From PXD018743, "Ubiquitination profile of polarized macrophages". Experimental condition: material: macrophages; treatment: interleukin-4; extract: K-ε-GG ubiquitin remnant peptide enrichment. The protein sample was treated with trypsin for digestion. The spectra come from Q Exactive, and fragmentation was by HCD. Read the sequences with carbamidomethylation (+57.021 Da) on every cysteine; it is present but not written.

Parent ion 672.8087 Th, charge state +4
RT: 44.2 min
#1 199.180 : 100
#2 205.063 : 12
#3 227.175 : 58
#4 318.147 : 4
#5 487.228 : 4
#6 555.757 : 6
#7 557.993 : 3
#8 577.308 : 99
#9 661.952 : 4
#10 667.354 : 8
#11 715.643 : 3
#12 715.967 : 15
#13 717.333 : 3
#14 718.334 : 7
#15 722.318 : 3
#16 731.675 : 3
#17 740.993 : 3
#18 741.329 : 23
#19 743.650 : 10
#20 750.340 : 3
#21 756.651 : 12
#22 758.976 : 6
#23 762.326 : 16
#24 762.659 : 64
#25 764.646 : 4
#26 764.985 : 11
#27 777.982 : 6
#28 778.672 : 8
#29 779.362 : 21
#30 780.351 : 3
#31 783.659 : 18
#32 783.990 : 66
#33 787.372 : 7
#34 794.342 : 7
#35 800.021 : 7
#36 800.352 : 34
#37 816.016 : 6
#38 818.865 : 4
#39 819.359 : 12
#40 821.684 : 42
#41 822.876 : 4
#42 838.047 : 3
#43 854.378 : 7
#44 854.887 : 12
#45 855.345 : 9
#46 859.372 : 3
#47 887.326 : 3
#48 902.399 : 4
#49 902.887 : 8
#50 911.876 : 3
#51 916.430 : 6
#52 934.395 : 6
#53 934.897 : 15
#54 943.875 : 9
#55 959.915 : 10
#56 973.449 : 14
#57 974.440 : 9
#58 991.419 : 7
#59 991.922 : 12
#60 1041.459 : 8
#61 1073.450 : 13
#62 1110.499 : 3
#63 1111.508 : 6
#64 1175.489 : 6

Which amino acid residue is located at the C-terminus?
It is arginine (R).

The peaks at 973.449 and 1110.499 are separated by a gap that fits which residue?
That is a gap of 137.050, so it matches histidine (H) (residue mass 137.059).

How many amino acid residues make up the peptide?
Residue count: 23.

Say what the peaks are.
[(577.308, "y5+"), (779.362, "y7+"), (916.430, "y8+"), (973.449, "y9+"), (487.228, "y9++"), (1110.499, "y10+"), (555.757, "y10++"), (750.340, "y13++"), (818.865, "y14++"), (854.378, "y15++"), (934.395, "y16++"), (991.419, "y17++"), (715.643, "y18+++"), (764.646, "y19+++"), (783.659, "y20+++"), (227.175, "b2+"), (718.334, "y13-CH4SO++"), (741.329, "y13-H2O++"), (902.399, "y16-CH4SO++"), (199.180, "a2+"), (205.063, "GM(+15.99) internal"), (318.147, "IGM(+15.99) internal"), (854.887, "y15++ isotope"), (991.922, "y17++ isotope")]

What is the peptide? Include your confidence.
ILIGM(+15.99)YNCAHEM(+15.99)LHGHSDPSFAR (very high, 99%)

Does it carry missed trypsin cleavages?
No missed sites.

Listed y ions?
y5, y7, y8, y9, y10, y13, y14, y15, y16, y17, y18, y19 and y20.